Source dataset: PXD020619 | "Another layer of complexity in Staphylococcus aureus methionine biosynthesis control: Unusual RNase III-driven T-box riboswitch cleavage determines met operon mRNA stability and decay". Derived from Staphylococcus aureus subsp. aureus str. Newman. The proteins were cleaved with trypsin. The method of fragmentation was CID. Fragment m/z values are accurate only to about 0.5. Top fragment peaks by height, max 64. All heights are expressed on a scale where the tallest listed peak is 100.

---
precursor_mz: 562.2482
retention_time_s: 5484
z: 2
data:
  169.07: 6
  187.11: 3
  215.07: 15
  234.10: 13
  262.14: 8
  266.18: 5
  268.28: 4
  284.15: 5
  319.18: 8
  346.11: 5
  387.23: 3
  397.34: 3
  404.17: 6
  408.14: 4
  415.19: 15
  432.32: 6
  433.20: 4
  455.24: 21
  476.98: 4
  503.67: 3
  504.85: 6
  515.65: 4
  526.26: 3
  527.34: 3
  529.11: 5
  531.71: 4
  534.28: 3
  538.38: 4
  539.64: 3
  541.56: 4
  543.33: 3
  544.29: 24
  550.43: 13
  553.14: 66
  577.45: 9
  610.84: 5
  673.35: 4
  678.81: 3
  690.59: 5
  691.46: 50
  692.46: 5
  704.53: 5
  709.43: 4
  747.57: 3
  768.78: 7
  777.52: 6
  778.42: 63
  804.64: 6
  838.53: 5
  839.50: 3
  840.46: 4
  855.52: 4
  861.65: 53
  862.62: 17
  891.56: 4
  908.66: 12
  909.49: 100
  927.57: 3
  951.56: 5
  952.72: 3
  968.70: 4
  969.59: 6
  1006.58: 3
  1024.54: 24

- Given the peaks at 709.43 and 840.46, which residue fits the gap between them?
  With a residue mass of 131.04, methionine (M) matches the gap of 131.03.

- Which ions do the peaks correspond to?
  y2 +EK(+8) (284.15), y3 +M (415.19), y5 +EF (691.46), y6 +S (778.42), y7 +M (909.49), y7++ (455.24), y8 +D (1024.54), b2 +VD (215.07), b6 (709.43), b7 +M (840.46), b8 +E (969.59), y2-H2O (266.18), y3-H2O (397.34), y5-H2O (673.35), y7-H2O (891.56), y8-H2O (1006.58), b8-H2O (951.56), a2 (187.11), b5-H2O or y4-H2O (544.29), prec-H2O++ (553.14), y5 isotope (692.46), b8-H2O isotope (952.72)

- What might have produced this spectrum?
  VDMSEFMEK(+8)
Assignment confidence: probable
Could also be: VDMSFEMEK(+8), unlikely
The peaks leave doubt about the order of one residue pair.

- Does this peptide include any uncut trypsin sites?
  Missed sites: 0.

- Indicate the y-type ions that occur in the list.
  y2, y3, y5, y6, y7 and y8.